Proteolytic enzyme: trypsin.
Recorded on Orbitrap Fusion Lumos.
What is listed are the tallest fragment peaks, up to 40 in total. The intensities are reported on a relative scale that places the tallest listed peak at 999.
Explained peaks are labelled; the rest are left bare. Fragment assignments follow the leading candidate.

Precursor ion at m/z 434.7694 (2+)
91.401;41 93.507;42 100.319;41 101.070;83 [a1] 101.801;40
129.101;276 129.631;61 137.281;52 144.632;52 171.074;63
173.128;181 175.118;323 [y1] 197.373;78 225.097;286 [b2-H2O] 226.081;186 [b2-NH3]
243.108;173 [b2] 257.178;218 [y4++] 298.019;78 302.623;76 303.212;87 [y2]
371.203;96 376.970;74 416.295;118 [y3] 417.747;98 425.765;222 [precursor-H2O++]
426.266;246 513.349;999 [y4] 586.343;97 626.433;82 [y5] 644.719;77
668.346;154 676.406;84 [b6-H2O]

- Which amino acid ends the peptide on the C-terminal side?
  Arginine, written R.

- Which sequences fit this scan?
  QNIPLKR (99%)

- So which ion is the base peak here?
  The annotation at m/z 513.349 is y4, which stands for the last 4 residues (PLKR), charge 1+.

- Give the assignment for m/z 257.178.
  The ion observed at m/z 257.178 is y4++. It represents the last 4 residues (PLKR), charge 2+.

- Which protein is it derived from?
  Major facilitator superfamily MFS_1 (Fjoh_2748, A5FGA2), residues 248 to 254.